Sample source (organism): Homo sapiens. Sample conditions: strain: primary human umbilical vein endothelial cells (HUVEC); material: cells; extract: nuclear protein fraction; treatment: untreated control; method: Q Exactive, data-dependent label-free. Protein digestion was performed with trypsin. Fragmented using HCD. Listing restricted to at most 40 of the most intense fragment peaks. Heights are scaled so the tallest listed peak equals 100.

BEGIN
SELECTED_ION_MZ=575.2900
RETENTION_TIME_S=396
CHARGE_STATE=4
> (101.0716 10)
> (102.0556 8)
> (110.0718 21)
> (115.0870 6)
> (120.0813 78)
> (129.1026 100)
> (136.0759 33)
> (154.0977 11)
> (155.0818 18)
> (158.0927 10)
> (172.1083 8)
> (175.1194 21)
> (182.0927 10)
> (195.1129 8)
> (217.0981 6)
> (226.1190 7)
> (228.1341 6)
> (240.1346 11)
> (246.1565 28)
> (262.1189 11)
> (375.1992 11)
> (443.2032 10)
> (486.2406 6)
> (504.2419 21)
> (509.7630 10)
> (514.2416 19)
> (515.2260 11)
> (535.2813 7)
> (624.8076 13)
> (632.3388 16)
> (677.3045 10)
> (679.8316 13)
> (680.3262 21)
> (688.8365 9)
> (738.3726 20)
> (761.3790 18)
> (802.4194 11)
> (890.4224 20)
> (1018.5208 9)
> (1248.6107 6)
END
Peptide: QAFNAYKVQTEKEEKEEAR
P(correct): 99%
Modified residues: none | Elemental formula: C99H156N28O35 | Mass error: +0.9 ppm | Share of listed intensity explained: 71% | Protein: Pre-mRNA-processing factor 40 homolog A (PRPF40A, O75400) | Species: Homo sapiens | Neutral mass: 2297.131 Da
Assigned peaks: a1 at 101.0716, immonium E at 102.0556, immonium F at 120.0813, immonium Y at 136.0759, y1-NH3 at 158.0927, a2 at 172.1083, y1 at 175.1194, b2-H2O at 182.0927, internal VQ at 228.1341, y2 at 246.1565, internal FN at 262.1189, y3 at 375.1992, b4-H2O at 443.2032, y4 at 504.2419, y8 2+ at 509.7630, b5-H2O at 514.2416, b5-NH3 at 515.2260, y13 3+ at 535.2813, y10 2+ at 624.8076, y5 at 632.3388, b6-H2O at 677.3045, y11-H2O 2+ at 679.8316, y11-NH3 2+ at 680.3262, y11 2+ at 688.8365, y12 2+ at 738.3726, y6 at 761.3790, y13 2+ at 802.4194, y7 at 890.4224, y8 at 1018.5208, y10 at 1248.6107